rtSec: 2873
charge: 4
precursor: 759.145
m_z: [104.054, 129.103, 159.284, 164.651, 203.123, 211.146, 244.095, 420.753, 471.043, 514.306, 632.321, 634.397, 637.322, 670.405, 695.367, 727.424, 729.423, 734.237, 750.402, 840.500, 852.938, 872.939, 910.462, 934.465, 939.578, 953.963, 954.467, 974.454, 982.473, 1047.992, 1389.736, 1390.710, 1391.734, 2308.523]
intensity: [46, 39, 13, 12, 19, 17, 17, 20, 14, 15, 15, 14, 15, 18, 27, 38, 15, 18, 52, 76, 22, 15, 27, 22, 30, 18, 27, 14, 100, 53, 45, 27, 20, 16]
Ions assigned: 934.465 is y8, 1389.736 is y12, 695.367 is y12²⁺, 852.938 is y15²⁺ +SDL, 910.462 is y16²⁺ +D, 953.963 is y17²⁺ +S, 982.473 is y18²⁺ +G, 1047.992 is y19²⁺ +M, 670.405 is b6, 727.424 is b7 +G, 840.500 is b8 +I, 420.753 is b8²⁺, 939.578 is b9 +V, 129.103 is y1-H2O, 211.146 is internal PL, 104.054 is immonium M, 954.467 is y17²⁺ iso1
Shortlist:
1. MTKPLVGIVMGSDSDLPVMKEAVDMLEK (90%)
Mods: none
Formula: C131H225N31O42S4
Calculated monoisotopic mass: 3032.5306 Da
Share of listed intensity explained: 67%
Bonds covered: 10 of 27
Protein match: N5-carboxyaminoimidazole ribonucleotide mutase (purE, A0A1M6IVV6)
Residues: 1-28
Order not shown by the fragments: M1-V6, S14-L16, P17-K20, E21-K28

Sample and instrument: The sample comes from Desulfofundulus sp. TPOSR. Sample details: strain: TPOSR (DSM 110707); genome: GCF_011393055.1; material: cells; treatment: lactate (20 mM) as electron donor; time: mid-exponential phase. Peptides were generated by digestion with trypsin. Fragment spectra were generated by HCD and measured on Orbitrap Exploris 480.